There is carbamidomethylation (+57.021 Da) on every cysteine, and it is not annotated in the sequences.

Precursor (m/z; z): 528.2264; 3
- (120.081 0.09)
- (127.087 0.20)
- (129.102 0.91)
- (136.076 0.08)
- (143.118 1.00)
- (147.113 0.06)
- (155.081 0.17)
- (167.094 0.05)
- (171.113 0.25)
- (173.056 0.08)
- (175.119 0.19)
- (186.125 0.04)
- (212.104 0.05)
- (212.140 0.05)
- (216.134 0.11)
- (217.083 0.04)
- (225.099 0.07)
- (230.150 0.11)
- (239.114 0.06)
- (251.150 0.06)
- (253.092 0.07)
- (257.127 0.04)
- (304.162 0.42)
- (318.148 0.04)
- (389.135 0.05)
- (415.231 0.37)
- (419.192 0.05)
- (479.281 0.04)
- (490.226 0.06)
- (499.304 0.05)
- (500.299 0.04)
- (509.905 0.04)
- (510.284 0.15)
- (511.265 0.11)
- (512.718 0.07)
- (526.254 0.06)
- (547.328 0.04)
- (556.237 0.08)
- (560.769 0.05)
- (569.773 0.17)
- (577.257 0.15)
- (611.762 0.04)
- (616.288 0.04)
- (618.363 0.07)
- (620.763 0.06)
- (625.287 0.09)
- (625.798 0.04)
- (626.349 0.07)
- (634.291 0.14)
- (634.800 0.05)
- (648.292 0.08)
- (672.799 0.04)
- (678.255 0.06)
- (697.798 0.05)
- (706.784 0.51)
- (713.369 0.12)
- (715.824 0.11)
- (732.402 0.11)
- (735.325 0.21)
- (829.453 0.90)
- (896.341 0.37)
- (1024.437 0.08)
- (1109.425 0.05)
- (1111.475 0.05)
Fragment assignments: no ion series assigned
Proposed peptides: unidentified

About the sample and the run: The sample under study is from Dicentrarchus labrax. Recorded for this sample: material: blood serum. Proteins were cut into peptides with trypsin. Run on Orbitrap Exploris 480.